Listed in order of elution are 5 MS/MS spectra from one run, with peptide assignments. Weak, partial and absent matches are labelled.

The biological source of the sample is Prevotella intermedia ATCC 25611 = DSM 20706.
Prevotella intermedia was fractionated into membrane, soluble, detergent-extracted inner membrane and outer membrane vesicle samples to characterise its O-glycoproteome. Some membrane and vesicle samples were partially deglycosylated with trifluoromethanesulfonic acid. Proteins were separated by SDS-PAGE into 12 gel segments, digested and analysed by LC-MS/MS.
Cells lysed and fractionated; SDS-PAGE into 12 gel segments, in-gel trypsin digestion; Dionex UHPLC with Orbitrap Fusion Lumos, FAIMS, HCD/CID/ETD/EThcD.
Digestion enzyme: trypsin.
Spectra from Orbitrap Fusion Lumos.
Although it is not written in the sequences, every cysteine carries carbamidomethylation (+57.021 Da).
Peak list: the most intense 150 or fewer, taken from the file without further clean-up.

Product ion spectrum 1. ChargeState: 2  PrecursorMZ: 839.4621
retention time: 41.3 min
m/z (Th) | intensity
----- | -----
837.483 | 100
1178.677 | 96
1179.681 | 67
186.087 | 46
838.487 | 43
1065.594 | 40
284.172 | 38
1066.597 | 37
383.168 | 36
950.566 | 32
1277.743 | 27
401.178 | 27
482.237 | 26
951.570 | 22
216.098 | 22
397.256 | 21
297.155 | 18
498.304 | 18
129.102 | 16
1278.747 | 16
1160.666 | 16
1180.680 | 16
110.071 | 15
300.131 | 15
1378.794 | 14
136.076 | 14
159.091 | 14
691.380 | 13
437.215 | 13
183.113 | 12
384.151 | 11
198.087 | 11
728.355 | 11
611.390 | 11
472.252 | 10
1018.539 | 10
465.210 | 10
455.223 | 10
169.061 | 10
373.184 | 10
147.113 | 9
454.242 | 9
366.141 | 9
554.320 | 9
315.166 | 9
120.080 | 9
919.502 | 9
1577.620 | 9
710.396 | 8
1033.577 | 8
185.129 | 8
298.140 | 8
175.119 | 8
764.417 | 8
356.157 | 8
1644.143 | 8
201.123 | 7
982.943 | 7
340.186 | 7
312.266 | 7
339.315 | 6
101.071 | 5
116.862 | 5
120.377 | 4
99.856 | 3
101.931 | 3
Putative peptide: GQNTVIDIPELTLHK
Certainty: confident, 99%
Share of listed intensity explained: 81%; Backbone bonds with an ion: 12 of 14; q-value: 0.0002
Ion assignments: 837.483 y7, 1178.677 y10, 1179.681 y10 13C, 186.087 b2, 838.487 y7 13C, 1065.594 y9, 284.172 y2, 1066.597 y9 13C, 383.168 b4-H2O, 950.566 y8, 1277.743 y11, 401.178 b4, 482.237 b5-H2O, 951.570 y8 13C, 216.098 int(NT), 397.256 y3, 297.155 int(NTV-H2O), 498.304 y4, 129.102 y1-H2O, 1278.747 y11 13C, 1160.666 y10-H2O, 1180.680 y10 13C2, 110.071 imm(H), 300.131 b3, 1378.794 y12, 691.380 int(PELTLH), 183.113 int(TV-H2O), 384.151 b4-NH3, 198.087 int(NT-H2O), 728.355 b7, 611.390 y5, 169.061 b2-NH3, 373.184 a4, 147.113 y1, 554.320 int(PELTL), 315.166 int(NTV), 201.123 int(TV), 340.186 int(IPE), 101.071 imm(Q)

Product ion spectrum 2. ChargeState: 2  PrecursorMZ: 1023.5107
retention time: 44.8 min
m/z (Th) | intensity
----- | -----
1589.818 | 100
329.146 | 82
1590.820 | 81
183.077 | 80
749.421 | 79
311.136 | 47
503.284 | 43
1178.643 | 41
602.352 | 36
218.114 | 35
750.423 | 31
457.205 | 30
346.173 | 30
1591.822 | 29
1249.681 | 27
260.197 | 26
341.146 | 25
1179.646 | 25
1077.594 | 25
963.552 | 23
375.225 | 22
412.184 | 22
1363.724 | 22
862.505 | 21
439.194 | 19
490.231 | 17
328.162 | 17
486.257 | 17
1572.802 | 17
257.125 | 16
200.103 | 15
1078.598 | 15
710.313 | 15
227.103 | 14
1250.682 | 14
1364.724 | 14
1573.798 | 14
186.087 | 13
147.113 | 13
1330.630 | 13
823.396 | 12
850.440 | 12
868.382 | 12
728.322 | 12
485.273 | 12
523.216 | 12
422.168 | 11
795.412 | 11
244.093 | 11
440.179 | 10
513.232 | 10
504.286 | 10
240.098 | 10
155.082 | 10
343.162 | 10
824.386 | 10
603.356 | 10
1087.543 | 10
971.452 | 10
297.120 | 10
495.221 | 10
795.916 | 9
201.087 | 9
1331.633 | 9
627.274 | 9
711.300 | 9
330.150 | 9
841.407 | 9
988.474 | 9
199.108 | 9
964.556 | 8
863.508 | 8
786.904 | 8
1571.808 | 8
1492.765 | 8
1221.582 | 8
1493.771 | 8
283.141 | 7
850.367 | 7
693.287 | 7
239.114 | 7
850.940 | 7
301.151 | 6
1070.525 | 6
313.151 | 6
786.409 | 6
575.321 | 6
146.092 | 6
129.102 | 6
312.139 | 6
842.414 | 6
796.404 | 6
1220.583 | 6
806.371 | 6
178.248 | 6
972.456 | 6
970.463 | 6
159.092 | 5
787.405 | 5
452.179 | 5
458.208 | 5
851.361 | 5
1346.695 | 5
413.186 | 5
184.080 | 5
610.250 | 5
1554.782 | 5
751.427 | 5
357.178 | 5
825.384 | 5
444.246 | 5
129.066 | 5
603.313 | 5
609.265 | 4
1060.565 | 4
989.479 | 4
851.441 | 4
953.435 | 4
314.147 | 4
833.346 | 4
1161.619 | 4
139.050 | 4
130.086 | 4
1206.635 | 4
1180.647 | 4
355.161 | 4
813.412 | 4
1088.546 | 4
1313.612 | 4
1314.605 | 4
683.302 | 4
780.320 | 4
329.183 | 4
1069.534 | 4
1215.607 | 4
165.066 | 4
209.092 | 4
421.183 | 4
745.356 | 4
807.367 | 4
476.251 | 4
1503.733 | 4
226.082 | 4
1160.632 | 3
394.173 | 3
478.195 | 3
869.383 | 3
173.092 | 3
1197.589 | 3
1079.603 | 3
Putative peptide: (+42.01)-TGQQPENATNTIFVQDIK
Certainty: leaning, 70%
Other candidates: other, doubtful, 30%
Ion assignments: 1589.818 y14, 329.146 b3, 1590.820 y14 13C, 183.077 b2-H2O, 749.421 y6, 311.136 b3-H2O, 503.284 y4, 1178.643 y10, 602.352 y5, 750.423 y6 13C, 457.205 b4, 1591.822 y14 13C2, 1249.681 y11, 260.197 y2, 341.146 int(PEN), 1179.646 y10 13C, 1077.594 y9, 963.552 y8, 375.225 y3, 412.184 int(PENA), 1363.724 y12, 862.505 y7, 439.194 b4-H2O, 490.231 int(FVQD), 486.257 y4-NH3, 1572.802 y14-NH3, 257.125 int(QQ), 1078.598 y9 13C, 227.103 int(PE), 1250.682 y11 13C, 1364.724 y12 13C, 1573.798 y14-NH3 13C, 186.087 int(GQ), 147.113 y1, 850.440 y15-H2O++, 868.382 b8, 485.273 y4-H2O, 795.412 y14++, 244.093 int(EN), 440.179 b4-NH3, 513.232 int(PENAT), 504.286 y4 13C, 343.162 int(VQD), 603.356 y5 13C, 795.916 y14++ 13C, 201.087 b2, 627.274 int(PENATN), 330.150 b3 13C, 199.108 int(PE-CO), 964.556 y8 13C, 863.508 y7 13C, 786.904 y14-NH3++, 1571.808 y14-H2O, 1492.765 y13, 1493.771 y13 13C, 850.367 b8-H2O, 850.940 y15-H2O++ 13C, 301.151 a3, 786.409 y14-H2O++, 129.102 y1-H2O, 312.139 b3-H2O 13C, 787.405 y14-NH3++ 13C, 458.208 b4 13C, 1346.695 y12-NH3, 413.186 int(PENA) 13C, 184.080 b2-H2O 13C, 751.427 y6 13C2, 357.178 int(QDI), 1060.565 y9-NH3, 851.441 y15-H2O++ 13C2, 314.147 int(GQQ), 1161.619 y10-NH3, 130.086 y1-NH3, 1180.647 y10 13C2, 355.161 int(QPE), 683.302 b6, 780.320 b7-NH3, 329.183 int(NTI), 209.092 int(PE-H2O), 476.251 int(NTIF), 226.082 int(EN-H2O), 1160.632 y10-H2O, 869.383 b8 13C, 173.092 a2, 1079.603 y9 13C2

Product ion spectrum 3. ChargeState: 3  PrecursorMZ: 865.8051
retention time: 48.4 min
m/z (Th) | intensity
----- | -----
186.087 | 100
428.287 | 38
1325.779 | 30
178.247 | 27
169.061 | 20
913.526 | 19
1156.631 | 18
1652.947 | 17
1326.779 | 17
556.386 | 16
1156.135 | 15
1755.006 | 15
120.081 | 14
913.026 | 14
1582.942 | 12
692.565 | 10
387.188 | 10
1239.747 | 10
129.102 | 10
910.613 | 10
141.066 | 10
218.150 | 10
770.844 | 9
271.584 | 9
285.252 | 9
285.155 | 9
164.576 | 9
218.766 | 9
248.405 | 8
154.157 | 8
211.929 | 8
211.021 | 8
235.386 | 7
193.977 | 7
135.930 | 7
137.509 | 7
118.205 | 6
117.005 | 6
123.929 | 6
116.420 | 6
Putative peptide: ANVSN(+0.98)GNIATAEISNDILQLKPLAK
Certainty: tentative, 60%
Other candidates: ANVSNGNIATAEISN(+0.98)DILQLKPLAK, doubtful, 15%; ANVSNGN(+0.98)IATAEISNDILQLKPLAK, doubtful, 10%; other, doubtful, 15%
Same sequence; the site is what is uncertain.
Ion assignments for the leading candidate: 186.087 b2, 428.287 y4, 169.061 b2-NH3, 913.526 y17++ 13C, 1156.631 y22++ 13C, 1652.947 y15, 556.386 y5, 1156.135 y22++, 913.026 y17++, 129.102 y1-H2O, 910.613 y8, 218.150 y2, 285.155 b3

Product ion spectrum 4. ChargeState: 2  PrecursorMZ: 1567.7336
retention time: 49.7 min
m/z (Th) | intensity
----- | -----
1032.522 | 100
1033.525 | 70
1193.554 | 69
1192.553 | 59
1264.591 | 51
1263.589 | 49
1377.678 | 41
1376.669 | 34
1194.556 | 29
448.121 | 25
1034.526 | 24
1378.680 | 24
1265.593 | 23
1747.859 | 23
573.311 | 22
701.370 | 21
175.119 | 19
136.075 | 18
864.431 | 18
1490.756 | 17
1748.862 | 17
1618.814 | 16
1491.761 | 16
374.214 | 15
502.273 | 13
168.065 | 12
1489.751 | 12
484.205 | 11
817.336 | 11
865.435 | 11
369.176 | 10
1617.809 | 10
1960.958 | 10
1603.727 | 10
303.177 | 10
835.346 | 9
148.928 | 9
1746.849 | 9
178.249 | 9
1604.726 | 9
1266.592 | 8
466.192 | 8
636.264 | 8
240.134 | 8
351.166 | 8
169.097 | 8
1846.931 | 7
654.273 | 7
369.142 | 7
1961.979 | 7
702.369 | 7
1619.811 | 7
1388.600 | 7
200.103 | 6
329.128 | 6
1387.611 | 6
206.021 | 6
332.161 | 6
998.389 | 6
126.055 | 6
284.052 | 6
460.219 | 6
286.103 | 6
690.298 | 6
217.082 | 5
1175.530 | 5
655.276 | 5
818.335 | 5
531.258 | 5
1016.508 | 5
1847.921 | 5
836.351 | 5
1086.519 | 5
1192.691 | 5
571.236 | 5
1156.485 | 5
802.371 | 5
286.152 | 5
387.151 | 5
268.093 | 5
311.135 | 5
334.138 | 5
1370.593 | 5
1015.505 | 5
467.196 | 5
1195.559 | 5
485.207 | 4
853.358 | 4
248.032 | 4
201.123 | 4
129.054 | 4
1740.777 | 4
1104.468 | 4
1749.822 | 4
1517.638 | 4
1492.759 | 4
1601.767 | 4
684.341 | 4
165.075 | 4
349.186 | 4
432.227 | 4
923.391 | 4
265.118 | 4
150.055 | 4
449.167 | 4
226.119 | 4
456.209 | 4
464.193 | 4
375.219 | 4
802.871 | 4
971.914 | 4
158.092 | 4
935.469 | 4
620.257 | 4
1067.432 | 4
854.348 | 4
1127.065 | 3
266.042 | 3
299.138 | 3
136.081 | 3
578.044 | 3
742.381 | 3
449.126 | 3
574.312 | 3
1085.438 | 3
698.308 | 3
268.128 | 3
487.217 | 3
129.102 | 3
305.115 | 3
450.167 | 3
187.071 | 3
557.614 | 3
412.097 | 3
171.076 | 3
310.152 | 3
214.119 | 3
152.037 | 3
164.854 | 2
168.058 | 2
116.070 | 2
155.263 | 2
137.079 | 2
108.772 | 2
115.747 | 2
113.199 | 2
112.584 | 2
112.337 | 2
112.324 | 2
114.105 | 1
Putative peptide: EGVTDSTYYSANVEQ(+0.98)LLACPAYQAQAQR
Certainty: tentative, 60%
Other candidates: EGVTDSTYYSANVEQLLACPAYQAQAQR selected as M+1, doubtful, 25%; EGVTDSTYYSAN(+0.98)VEQLLACPAYQAQAQR, doubtful, 5%
The 1 Da shift has two readings: isotope or deamidation.
Ion assignments for the leading candidate: 1032.522 y9, 1033.525 y9 13C, 1193.554 y10 13C, 1192.553 y10, 1264.591 y22-H2O++, 1263.589 y11, 1377.678 y12 13C, 1376.669 y12, 1194.556 y10 13C2, 1034.526 y9 13C2, 1378.680 y12 13C2, 1747.859 y15, 573.311 y5, 701.370 y6, 175.119 y1, 136.075 imm(Y), 864.431 y7, 1490.756 y13 13C, 1748.862 y15 13C, 1618.814 y14, 1491.761 y13 13C2, 374.214 y3, 502.273 y4, 1489.751 y13, 484.205 b5-H2O, 865.435 y7 13C, 369.176 b4-H2O, 1960.958 y17, 303.177 y2, 835.346 b8-H2O, 169.097 int(PA), 1846.931 y16, 702.369 y6 13C, 1619.811 y14 13C, 200.103 int(QA), 329.128 int(ACP), 1387.611 b13, 332.161 int(PAY), 460.219 int(PAYQ), 690.298 b7, 217.082 int(TD), 1175.530 y10-NH3, 531.258 int(PAYQA), 1016.508 y18++, 1847.921 y16 13C, 836.351 b8-H2O 13C, 571.236 b6-H2O, 1156.485 b11-H2O, 286.152 y2-NH3, 1015.505 y9-NH3, 1195.559 y10 13C3, 485.207 int(YYSA), 853.358 b8, 201.123 int(VT), 1740.777 b16-H2O, 1492.759 y13 13C3, 1601.767 y14-NH3, 684.341 y6-NH3, 265.118 int(TY), 375.219 y3 13C, 158.092 y1-NH3, 935.469 y8, 574.312 y5 13C, 1085.438 b10-H2O, 268.128 b3-H2O, 187.071 b2, 214.119 int(NV), 137.079 imm(Y) 13C

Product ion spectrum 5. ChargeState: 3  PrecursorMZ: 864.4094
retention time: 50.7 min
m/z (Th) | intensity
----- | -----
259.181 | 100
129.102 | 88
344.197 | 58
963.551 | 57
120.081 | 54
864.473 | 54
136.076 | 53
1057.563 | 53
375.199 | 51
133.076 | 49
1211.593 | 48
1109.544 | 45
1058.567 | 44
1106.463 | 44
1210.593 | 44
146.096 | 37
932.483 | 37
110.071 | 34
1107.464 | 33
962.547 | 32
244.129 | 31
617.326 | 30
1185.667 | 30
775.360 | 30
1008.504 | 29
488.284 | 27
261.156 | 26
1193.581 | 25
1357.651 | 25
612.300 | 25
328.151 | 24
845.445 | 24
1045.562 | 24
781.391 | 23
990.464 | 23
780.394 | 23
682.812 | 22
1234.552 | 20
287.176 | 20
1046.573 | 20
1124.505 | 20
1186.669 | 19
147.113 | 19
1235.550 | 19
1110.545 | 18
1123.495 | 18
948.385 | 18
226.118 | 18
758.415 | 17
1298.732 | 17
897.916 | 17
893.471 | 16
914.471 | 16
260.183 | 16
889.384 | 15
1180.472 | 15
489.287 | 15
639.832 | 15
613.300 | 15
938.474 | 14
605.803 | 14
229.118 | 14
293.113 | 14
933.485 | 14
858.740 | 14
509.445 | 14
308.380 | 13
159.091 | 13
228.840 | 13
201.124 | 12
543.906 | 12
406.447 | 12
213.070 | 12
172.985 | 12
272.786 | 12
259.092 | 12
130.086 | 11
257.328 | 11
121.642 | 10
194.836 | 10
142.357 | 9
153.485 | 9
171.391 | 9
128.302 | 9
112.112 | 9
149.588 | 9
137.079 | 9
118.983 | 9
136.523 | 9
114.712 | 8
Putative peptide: (+26.02)-IFGMHYDTDKFTTDLYEINNK
Certainty: fairly confident, 90%
Share of listed intensity explained: 59%; Backbone bonds with an ion: 16 of 20; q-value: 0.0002
Ion assignments: 259.181 a2, 129.102 y1-H2O, 344.197 b3, 120.081 imm(F), 136.076 imm(Y), 375.199 y3, 1211.593 y10 13C, 1109.544 y9, 1106.463 b9, 1210.593 y10, 110.071 imm(H), 1107.464 b9 13C, 244.129 y2-NH3, 617.326 y5, 775.360 b6, 1008.504 y8, 488.284 y4, 261.156 y2, 1193.581 y10-NH3, 1357.651 y11, 612.300 b5, 781.391 y6 13C, 990.464 y16++, 780.394 y6, 682.812 b11-NH3++, 1234.552 b10, 287.176 b2, 1124.505 y18++, 147.113 y1, 1235.550 b10 13C, 1110.545 y9 13C, 897.916 b15-NH3++, 893.471 y7, 260.183 a2 13C, 489.287 y4 13C, 613.300 b5 13C, 605.803 y10++, 229.118 int(DL), 293.113 int(YE), 858.740 prec-NH3+++, 201.124 int(DL-CO), 130.086 y1-NH3, 112.112 a1, 137.079 imm(Y) 13C